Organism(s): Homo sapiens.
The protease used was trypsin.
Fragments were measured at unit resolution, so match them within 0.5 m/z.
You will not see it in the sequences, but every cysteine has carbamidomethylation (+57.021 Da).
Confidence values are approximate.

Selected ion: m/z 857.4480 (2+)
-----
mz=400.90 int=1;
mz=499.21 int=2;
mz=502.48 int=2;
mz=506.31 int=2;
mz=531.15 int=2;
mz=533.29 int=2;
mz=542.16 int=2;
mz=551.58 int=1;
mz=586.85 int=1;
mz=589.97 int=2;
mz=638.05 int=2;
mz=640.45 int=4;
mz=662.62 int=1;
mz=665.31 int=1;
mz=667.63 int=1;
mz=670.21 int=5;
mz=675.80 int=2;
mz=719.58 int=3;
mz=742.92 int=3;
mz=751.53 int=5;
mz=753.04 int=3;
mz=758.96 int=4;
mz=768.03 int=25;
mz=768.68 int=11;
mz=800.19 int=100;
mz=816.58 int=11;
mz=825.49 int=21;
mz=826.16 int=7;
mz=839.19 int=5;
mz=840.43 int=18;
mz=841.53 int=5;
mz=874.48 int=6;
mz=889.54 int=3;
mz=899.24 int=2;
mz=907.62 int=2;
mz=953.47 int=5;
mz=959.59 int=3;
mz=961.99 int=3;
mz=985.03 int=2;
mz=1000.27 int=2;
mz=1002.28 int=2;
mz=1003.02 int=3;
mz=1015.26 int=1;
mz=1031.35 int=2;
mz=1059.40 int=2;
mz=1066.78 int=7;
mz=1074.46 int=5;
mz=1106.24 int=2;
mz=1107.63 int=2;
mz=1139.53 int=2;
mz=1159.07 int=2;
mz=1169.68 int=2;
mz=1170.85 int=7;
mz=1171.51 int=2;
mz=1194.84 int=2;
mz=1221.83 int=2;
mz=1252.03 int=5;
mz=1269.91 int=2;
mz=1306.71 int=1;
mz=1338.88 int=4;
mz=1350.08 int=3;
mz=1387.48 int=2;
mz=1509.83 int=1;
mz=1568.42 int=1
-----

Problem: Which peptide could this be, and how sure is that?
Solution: DPYSGKLISLFQAM(ox)K, 0.99

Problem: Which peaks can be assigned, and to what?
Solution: 640.45 y5; 840.43 y7; 953.47 y8; 1066.78 y9; 1338.88 y12; 751.53 y13++; 800.19 y14++; 874.48 b8; 1074.46 b10; 841.53 y7 isotope

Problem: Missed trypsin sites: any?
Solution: Missed after K6; count 1.